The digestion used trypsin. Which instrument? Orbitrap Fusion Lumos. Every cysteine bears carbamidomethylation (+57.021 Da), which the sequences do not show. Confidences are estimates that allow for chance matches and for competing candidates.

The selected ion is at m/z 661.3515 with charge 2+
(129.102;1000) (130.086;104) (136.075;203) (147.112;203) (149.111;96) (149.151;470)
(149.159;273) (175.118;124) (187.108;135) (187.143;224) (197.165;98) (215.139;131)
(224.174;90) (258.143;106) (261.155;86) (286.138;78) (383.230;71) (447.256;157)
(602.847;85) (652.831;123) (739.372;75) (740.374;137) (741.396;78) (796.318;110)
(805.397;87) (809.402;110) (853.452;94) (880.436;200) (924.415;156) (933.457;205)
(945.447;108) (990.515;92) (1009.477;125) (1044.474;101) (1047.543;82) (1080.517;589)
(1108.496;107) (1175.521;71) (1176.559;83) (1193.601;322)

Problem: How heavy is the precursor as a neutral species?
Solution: 1320.688 Da, which is the difference m/z − 1.00728 multiplied by 2.

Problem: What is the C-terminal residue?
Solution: Lysine, i.e. K.

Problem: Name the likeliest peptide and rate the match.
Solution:
- KLAEAYEQIEK, high, 99%

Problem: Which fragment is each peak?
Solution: 147.112 y1 +K; 809.402 y6; 880.436 y7 +A; 1009.477 y8 +E; 1080.517 y9 +A; 1193.601 y10 +L; 805.397 b7; 933.457 b8 +Q; 129.102 y1-18; 130.086 y1-17; 258.143 y2-18; 1176.559 y10-17; 224.174 b2-18; 652.831 prec-17^2; 136.075 imm Y

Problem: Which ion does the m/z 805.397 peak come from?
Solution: The peak at m/z 805.397 belongs to b7, i.e. the first 7 residues (KLAEAYE), charge 1+.

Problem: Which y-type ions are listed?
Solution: y1, y6, y7, y8, y9 and y10.

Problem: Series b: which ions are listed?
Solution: b7 and b8.

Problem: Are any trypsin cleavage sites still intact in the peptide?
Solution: 1, namely after K1.